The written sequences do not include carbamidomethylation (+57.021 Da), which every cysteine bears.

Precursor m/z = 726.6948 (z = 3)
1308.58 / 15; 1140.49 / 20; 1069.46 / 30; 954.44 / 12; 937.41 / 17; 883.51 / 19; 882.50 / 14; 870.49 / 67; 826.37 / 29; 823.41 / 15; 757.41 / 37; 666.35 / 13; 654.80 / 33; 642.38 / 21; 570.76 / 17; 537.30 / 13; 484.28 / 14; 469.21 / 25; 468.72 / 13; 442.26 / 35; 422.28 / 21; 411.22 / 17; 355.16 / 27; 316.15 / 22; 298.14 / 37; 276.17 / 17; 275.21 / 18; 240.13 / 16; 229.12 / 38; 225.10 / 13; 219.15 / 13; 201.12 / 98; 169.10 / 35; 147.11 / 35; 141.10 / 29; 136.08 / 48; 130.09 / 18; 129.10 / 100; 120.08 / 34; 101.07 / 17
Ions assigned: 101.07 Imm-Q | 120.08 Imm-F | 129.10 y1-H2O | 130.09 y1-NH3 | 141.10 internal-PA-CO | 147.11 y1 | 169.10 internal-PA | 201.12 a2 | 229.12 b2 | 240.13 internal-PAA | 275.21 y2 | 276.17 internal-FK | 298.14 b3-H2O | 316.15 b3 | 355.16 internal-PAAD | 411.22 b4-H2O | 422.28 y3 | 442.26 internal-LKAE | 468.72 y7-H2O^2 | 469.21 y7-NH3^2 | 484.28 b9^2 | 537.30 y4 | 570.76 y9^2 | 654.80 y11^2 | 666.35 y5 | 757.41 b7 | 826.37 y6 | 870.49 b8 | 937.41 y7-NH3 | 954.44 y7 | 1069.46 y8 | 1140.49 y9 | 1308.58 y11
First choice: DLSLKAELPAADQCEDFKK (confidence 0.99)
Modifications: only the fixed ones
Mass error: -2.2 ppm
Share of listed intensity explained: 87%
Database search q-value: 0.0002

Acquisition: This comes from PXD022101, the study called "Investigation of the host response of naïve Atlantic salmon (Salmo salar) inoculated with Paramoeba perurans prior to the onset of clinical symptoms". Biological source: Salmo salar. The peptides come from proteins digested with trypsin. Peptides were fragmented with HCD and the spectra were recorded on Q Exactive.